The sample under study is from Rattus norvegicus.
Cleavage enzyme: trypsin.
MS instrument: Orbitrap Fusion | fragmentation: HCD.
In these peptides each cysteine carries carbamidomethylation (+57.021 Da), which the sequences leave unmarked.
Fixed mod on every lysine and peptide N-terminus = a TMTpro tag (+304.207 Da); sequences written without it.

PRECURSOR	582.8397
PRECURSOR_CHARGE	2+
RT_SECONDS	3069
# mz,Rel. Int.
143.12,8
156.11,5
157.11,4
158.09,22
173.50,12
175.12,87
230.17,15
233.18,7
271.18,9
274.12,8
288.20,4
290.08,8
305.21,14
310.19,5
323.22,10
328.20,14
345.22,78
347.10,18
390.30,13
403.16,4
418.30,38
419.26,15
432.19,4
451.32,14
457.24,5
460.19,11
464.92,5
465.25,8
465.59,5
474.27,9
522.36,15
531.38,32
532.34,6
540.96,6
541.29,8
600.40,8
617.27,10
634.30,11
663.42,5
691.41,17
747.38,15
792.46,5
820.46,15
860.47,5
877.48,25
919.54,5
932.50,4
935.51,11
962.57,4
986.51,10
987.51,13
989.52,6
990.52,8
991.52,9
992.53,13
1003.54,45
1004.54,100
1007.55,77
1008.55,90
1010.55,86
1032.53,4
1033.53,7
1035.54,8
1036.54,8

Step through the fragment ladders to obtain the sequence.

The precursor sits at m/z 582.8397 with charge 2+, so the neutral mass is 1163.665 Da.

y series, C-terminal end first, starting from the mass of water plus a proton (19.018):
y1 175.12: +156.10 = R
y2 288.20: +113.08 = L/I
y3 345.22: +57.02 = G
y4 474.27: +129.05 = E
y5 634.30: +160.03 = C(+57.02)
y6 747.38: +113.08 = L/I
The last y ion falls 417.29 short of MH+, which corresponds to L/I with the terminal +304.21

b series, read from the N-terminus, beginning at a proton (1.007):
b1 418.30: +417.29 = L/I with the terminal +304.21
b2 531.38: +113.08 = L/I
b3 691.41: +160.03 = C(+57.02)
b4 820.46: +129.05 = E
b5 877.48: +57.02 = G
Taking water and the last b ion from MH+ leaves 269.18 = tentatively L/I + R, order unknown

Sequence matched: LLCEGLR (theoretical mass 1163.666 Da). The masses do not tell L from I, so that choice is not read from the ladders.

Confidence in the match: 0.99
Ion assignments:
mz,ion
175.12,y1+
345.22,y3+
418.30,b1+
531.38,b2+
877.48,b5+
158.09,y1-NH3+
347.10,int CEG
691.41,b3+
747.38,y6+
820.46,b4+
305.21,cleaved tag
328.20,y3-NH3+
390.30,a1+
460.19,int LCEG
634.30,y5+
617.27,y5-NH3+
474.27,y4+
271.18,y2-NH3+
792.46,a4+
457.24,y4-NH3+
663.42,a3+
288.20,y2+
403.16,int LCE
157.11,y1-H2O+